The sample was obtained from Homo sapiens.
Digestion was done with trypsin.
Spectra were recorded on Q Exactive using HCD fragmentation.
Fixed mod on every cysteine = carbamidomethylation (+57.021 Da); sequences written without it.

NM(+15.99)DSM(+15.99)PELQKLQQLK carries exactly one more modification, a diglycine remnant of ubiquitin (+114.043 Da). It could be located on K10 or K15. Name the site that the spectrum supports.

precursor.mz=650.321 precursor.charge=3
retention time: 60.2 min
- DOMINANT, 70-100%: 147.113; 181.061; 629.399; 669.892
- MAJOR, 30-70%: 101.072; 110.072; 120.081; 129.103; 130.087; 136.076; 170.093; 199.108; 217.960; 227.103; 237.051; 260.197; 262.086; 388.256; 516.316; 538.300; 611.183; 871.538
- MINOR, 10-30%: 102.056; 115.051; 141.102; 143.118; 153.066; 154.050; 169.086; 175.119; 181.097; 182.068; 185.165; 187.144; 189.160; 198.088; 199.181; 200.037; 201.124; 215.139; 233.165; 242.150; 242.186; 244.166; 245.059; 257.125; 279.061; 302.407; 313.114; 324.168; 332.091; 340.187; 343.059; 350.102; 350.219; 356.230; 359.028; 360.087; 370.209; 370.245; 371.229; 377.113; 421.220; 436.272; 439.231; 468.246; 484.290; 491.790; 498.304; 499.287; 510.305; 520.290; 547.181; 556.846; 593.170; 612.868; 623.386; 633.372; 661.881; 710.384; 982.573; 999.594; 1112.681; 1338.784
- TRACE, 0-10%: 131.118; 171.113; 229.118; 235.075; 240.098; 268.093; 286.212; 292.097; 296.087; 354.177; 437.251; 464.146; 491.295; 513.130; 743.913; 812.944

NM(+15.99)DSM(+15.99)PELQK(+114.04)LQQLK, with K10 as the site. ion(s): y1 at 147.113, y2 at 260.197 and y5 at 629.399 | fits: K10 | does not fit: K15.

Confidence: confident, 99%
Assigned peaks: y10^2 = 669.892 | y1 = 147.113 | y5 = 629.399 | y1-H2O = 129.103 | y6 = 871.538 | b2 = 262.086 | y1-NH3 = 130.087 | y2 = 260.197 | y4 = 516.316 | b5 = 611.183 | imm(Q) = 101.072 | y3 = 388.256 | b2-CH4SO = 198.088 | y4-NH3 = 499.287 | internal-PEL = 340.187 | y7 = 999.594 | y4-H2O = 498.304 | internal-M(+15.99)DS = 350.102 | b2-NH3 = 245.059 | y8 = 1112.681 | y10 = 1338.784 | internal-LQK(+114.04) = 484.290 | imm(E) = 102.056 | y7-NH3^2 = 491.790 | y3-NH3 = 371.229 | internal-PELQ = 468.246 | b5-H2O = 593.170 | y3-H2O = 370.245 | internal-M(+15.99)DS-H2O = 332.091 | y8^2 = 556.846 | y6^2 = 436.272 | y7-NH3 = 982.573 | internal-LQQ = 370.209 | b3-NH3 = 360.087 | b3-CH4SO = 313.114 | b3 = 377.113 | y2-H2O = 242.186 | b5-CH4SO = 547.181 | internal-PELQK(+114.04) = 710.384 | b4 = 464.146